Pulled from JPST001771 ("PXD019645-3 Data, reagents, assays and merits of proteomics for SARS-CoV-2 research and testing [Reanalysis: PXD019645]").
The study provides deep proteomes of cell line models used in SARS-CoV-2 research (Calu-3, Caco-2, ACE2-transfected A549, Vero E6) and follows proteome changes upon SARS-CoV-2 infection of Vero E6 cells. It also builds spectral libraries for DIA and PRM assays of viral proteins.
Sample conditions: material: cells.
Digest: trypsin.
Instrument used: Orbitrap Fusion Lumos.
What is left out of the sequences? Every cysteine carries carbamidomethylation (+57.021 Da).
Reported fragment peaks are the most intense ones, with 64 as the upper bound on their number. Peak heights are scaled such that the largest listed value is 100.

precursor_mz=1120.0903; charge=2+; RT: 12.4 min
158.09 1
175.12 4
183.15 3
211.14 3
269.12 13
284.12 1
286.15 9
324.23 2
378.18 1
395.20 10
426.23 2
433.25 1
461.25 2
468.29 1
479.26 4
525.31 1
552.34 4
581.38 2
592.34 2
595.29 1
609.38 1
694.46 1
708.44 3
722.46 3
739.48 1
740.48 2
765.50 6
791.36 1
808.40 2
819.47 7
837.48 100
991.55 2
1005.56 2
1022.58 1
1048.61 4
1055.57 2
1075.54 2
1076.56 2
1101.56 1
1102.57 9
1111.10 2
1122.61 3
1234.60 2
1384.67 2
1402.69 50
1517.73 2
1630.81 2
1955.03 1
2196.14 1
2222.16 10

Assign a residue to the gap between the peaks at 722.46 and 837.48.
Measured gap 115.02 versus residue mass 115.03: a match to aspartate (D).

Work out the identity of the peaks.
175.12 [y1 +R]; 395.20 [y3 +GY]; 595.29 [y5 +AE]; 808.40 [y7 +NV]; 1234.60 [y11]; 1402.69 [y13 +PA]; 1517.73 [y14 +D]; 1630.81 [y15 +L]; 1055.57 [y19++]; 286.15 [b2 +ER]; 609.38 [b5 +PII]; 722.46 [b6 +L]; 837.48 [b7 +D]; 1005.56 [b9 +PA]; 158.09 [y1-NH3]; 378.18 [y3-NH3]; 791.36 [y7-NH3]; 1101.56 [y10-H2O]; 1384.67 [y13-H2O]; 269.12 [b2-NH3]; 479.26 [b4-NH3]; 592.34 [b5-NH3]; 819.47 [b7-H2O]; 1102.57 [b10-H2O]; 581.38 [a5]; 694.46 [a6]; 1111.10 [precursor-H2O++]; 183.15 [internal PI-CO]; 211.14 [internal PI]; 284.12 [internal DPA]; 324.23 [internal PII]; 426.23 [internal PTLN]; 552.34 [internal PIILD]

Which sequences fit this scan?
ERPIILDPADPTLNVAEGYR
Certainty: almost certain

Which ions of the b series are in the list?
b2, b5, b6, b7 and b9.

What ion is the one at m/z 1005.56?
m/z 1005.56 represents b9, namely the first 9 residues (ERPIILDPA), charge 1+.

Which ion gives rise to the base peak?
The peak at m/z 837.48 belongs to b7, i.e. the first 7 residues (ERPIILD), charge 1+.